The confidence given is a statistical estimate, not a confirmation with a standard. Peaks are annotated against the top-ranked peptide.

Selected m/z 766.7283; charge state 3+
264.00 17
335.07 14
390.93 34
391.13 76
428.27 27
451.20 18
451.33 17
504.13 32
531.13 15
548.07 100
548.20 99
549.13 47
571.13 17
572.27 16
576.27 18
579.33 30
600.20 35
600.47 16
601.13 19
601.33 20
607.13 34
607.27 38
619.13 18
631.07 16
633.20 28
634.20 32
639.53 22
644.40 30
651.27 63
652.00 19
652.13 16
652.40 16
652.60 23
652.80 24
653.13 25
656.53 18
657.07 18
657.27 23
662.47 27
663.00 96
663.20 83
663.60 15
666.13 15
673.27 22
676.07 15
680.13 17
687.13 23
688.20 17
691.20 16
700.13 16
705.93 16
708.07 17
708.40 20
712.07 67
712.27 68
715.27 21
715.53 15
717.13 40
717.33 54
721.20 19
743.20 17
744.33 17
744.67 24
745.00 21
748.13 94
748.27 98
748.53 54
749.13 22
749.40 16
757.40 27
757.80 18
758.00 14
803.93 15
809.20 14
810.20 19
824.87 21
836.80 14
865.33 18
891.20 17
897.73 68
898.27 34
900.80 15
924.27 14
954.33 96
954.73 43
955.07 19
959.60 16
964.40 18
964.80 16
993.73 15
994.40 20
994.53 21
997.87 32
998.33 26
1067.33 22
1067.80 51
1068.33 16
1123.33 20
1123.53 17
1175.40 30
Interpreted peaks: y3 = 391.13 | y4 = 504.13 | y5 = 651.27 | y7 = 865.33 | y8 = 994.53 | y9 = 1123.33 | b3 = 644.40 | b4 = 715.53 | b6 = 959.60 | b9++ = 653.13 | b10++ = 717.33 | b13++ = 897.73 | b14++ = 954.33 | b15++ = 997.87 | b8-H2O++ = 579.33
First choice: (+304.21)-LLLAEDSEEEVDFLSER
ID confidence: 0.90
PTMs: a TMTpro tag on the N-terminus
Chemical formula: C94[13C]7H161N21[15N]2O37
Explained intensity: 20%
From protein: Mediator of DNA damage checkpoint protein 1 (MDC1, Q14676)
Location: 162-178
Species: Homo sapiens
Neutral mass: 2297.163 Da

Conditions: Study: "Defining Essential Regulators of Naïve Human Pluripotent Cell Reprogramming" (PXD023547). Sample source (organism): Homo sapiens. The sample: material: pluripotent stem cell chromatin; extract: anti-PCGF3+5 chromatin immunoprecipitation (RIME). Digest: trypsin. Instrument used: Orbitrap Fusion Lumos. Fragmentation used: CID. Fragment masses are of low resolution, good to about 0.5 m/z.